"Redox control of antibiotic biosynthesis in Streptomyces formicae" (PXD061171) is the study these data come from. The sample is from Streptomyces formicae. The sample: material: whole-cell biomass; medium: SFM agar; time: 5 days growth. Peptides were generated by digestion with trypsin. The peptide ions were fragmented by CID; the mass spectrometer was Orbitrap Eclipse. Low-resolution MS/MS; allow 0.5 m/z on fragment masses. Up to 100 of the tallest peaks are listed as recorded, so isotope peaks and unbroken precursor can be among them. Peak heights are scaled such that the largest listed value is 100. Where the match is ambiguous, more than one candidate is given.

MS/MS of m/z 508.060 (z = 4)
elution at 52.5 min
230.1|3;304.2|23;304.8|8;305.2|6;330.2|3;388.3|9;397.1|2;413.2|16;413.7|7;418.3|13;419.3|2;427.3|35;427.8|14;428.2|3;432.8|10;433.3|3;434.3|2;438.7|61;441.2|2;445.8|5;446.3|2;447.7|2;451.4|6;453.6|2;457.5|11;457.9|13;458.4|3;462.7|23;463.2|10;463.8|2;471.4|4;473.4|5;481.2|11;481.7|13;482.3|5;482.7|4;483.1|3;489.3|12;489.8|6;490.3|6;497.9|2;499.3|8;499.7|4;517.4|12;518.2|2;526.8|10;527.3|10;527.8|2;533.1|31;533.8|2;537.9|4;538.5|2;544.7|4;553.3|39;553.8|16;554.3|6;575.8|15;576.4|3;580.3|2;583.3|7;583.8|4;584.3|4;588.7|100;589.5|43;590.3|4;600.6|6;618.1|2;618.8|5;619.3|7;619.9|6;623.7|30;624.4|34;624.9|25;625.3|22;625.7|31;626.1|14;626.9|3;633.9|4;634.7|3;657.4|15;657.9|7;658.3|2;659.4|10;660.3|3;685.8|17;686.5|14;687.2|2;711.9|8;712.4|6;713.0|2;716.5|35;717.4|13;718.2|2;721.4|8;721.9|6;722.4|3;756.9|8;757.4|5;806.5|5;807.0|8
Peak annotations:
451.4	y1 +K(tmtpro)
553.3	y7 2+
588.7	y8 2+ +A
657.4	y9 2+ +H
438.7	y9 3+
685.8	y10 2+ +G
457.9	y10 3+
418.3	b1 +(tmtpro)-I
517.4	b2 +V
659.4	b4 +AA
716.5	b5 +G
427.3	b6 2+ +H
462.7	b7 2+ +A
526.8	b8 2+ +Q
432.8	y5 2+ or y9-H2O 3+
489.3	a2 or y6 2+
499.3	b2-H2O or y12-H2O 3+
419.3	b1 13C
518.2	b2 13C
660.3	b4 13C
717.4	b5 13C
Candidate: (tmtpro)-IVAAGHAQLAADRK(tmtpro)
Est. probability: 0.99
Calculated mass: 2028.2089 Da
Matched intensity: 41%
Taxon: Streptomyces formicae
Precursor neutral mass: 2028.211 Da
Cleavage: one end was not made by the enzyme